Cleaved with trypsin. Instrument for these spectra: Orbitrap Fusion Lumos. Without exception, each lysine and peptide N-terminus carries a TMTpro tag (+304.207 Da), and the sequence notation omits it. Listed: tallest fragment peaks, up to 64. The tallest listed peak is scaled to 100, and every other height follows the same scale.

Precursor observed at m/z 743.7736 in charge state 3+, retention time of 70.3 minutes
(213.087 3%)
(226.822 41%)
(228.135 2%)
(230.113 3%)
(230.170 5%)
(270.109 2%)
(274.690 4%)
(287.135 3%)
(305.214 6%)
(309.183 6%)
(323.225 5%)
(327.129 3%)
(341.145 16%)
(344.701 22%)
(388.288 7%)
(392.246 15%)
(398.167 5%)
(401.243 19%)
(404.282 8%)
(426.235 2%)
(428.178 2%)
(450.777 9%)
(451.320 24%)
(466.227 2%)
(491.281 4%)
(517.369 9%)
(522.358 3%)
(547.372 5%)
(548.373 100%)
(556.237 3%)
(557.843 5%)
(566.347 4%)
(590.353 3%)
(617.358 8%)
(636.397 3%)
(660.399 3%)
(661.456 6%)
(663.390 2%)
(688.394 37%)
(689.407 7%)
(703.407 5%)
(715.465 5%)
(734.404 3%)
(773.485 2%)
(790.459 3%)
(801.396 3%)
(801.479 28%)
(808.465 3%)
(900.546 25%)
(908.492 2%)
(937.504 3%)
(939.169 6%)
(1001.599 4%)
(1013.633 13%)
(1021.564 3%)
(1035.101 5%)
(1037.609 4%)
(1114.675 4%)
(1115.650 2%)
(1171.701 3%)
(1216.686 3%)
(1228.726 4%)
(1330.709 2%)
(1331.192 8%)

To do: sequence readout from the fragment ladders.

The precursor at m/z 743.7736 with charge 3+ has a neutral mass of 2228.299 Da.

y ions read from the C-terminal end; the starting point is water plus a proton (19.018):
y1 451.320: +432.302 = K(+304.21)
y2 548.373: +97.053 = P
y3 661.456: +113.083 = L/I
y? 1001.599: +340.143 = an open gap
y? 1216.686: +215.087 = a gap consistent with N + T, or Q + S
Last y ion to MH+: 1012.62 = an open gap

The b ions, taken from the N-terminus, build up from a proton (1.007):
b1 392.246: +391.239 = S with the terminal +304.21
b3 617.358: +225.112 = a gap consistent with P + Q
b4 688.394: +71.036 = A
b5 801.479: +113.085 = L/I
b6 900.546: +99.067 = V
b7 1013.633: +113.087 = L/I
b8 1114.675: +101.042 = T
b9 1171.701: +57.026 = G
b10 1228.726: +57.025 = G

Result: S[225.112]ALVLTGG[340.143]LPK, incomplete where a mass is shown. Read L as L or I.

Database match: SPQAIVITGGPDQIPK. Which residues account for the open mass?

- PQ: calculated 225.111, observed 225.112
- PDQ: calculated 340.138, observed 340.143
Total: 2228.303 Da calculated, 2228.299 Da from the precursor.

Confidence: 99%
Ion assignments:
ion	m/z
y1	451.320
y2	548.373
y2^2+	274.690
y3	661.456
y6	1001.599
y9	1216.686
b1	392.246
b3	617.358
b4	688.394
b5	801.479
b6	900.546
b7	1013.633
b8	1114.675
b9	1171.701
b10	1228.726
a4	660.399
a5	773.485
int(PD)	213.087
int(GPD)	270.109
int(GGPD)	327.129
int(PDQ)	341.145
int(GPDQ)	398.167
intact tag	305.214